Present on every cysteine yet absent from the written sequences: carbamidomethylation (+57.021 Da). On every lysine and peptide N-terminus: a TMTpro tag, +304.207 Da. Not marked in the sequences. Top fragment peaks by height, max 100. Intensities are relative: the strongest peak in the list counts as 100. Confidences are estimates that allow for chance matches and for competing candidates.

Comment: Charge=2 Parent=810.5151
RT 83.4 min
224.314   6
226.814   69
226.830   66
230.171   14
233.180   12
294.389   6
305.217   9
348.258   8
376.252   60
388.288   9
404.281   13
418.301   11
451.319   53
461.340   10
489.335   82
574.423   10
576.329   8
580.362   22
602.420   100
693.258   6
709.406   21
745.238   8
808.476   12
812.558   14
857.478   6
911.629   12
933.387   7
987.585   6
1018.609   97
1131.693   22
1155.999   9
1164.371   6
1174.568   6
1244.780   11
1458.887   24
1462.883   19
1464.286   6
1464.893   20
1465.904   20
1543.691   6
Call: ALLPLVEEK
Probability: 0.99
PTMs: only the fixed ones
Molecular formula: C63[13C]14H132N12[15N]4O20
Calculated monoisotopic mass: 1619.0155 Da
Share of listed intensity explained: 60%
Bond coverage: 7 of 8
Observed mass: 1619.016 Da
Order not fixed by the main ion series: P4-L5
Ion assignments:
451.319: y1 +K
580.362: y2 +E
709.406: y3 +E
808.476: y4 +V
1018.609: y6 +PL
1131.693: y7 +L
1244.780: y8 +L
376.252: b1 +A
489.335: b2 +L
602.420: b3 +L
812.558: b5 +PL
911.629: b6 +V
348.258: a1
461.340: a2
574.423: a3
305.217: cleaved tag

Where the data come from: The enzyme used for digestion was trypsin. The mass spectrometer used for acquisition was Orbitrap Fusion Lumos.